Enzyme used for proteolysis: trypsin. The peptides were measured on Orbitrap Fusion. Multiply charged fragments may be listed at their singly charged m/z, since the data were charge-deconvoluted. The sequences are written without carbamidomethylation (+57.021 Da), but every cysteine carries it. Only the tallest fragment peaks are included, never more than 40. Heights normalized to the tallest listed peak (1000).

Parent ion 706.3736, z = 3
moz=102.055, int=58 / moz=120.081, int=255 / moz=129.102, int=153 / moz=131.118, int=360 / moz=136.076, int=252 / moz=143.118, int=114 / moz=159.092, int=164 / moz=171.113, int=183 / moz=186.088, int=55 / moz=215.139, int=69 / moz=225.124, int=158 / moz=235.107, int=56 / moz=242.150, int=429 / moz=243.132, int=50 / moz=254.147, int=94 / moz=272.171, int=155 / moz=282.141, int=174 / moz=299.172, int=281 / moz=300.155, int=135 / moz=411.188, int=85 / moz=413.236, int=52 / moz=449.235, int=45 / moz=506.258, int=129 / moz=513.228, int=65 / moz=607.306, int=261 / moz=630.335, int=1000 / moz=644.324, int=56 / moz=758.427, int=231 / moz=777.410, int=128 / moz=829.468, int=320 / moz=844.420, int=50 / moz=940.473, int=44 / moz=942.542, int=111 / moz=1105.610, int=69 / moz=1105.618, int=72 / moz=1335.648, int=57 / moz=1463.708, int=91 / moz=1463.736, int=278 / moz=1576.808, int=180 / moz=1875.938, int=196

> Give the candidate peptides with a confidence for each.
IQGLELGADDYLAKPFNPR
Match confidence: almost certain, 99%

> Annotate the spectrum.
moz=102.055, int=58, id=imm. E / moz=120.081, int=255, id=imm. F / moz=129.102, int=153, id=? / moz=131.118, int=360, id=? / moz=136.076, int=252, id=imm. Y / moz=143.118, int=114, id=int(GL-CO) / moz=159.092, int=164, id=? / moz=171.113, int=183, id=int(GL) / moz=186.088, int=55, id=int(QG) / moz=215.139, int=69, id=int(LE-CO) / moz=225.124, int=158, id=b2-NH3 / moz=235.107, int=56, id=? / moz=242.150, int=429, id=b2 / moz=243.132, int=50, id=int(LE) / moz=254.147, int=94, id=? / moz=272.171, int=155, id=y2 / moz=282.141, int=174, id=b3-NH3 / moz=299.172, int=281, id=b3 / moz=300.155, int=135, id=int(GLE) / moz=411.188, int=85, id=? / moz=413.236, int=52, id=int(GLEL) / moz=449.235, int=45, id=? / moz=506.258, int=129, id=? / moz=513.228, int=65, id=? / moz=607.306, int=261, id=? / moz=630.335, int=1000, id=y5 / moz=644.324, int=56, id=? / moz=758.427, int=231, id=y6 / moz=777.410, int=128, id=? / moz=829.468, int=320, id=y7 / moz=844.420, int=50, id=y15-H2O²⁺ / moz=940.473, int=44, id=? / moz=942.542, int=111, id=y8 / moz=1105.610, int=69, id=? / moz=1105.618, int=72, id=y9 / moz=1335.648, int=57, id=y11 / moz=1463.708, int=91, id=? / moz=1463.736, int=278, id=y13 / moz=1576.808, int=180, id=y14 / moz=1875.938, int=196, id=y17

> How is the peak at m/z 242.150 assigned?
The m/z 242.150 peak is b2, meaning the first 2 residues (IQ), charge 1+.

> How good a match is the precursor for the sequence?
The calculated m/z is 706.3724, so the error is +1.7 ppm.

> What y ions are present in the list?
y2, y5, y6, y7, y8, y9, y11, y13, y14 and y17.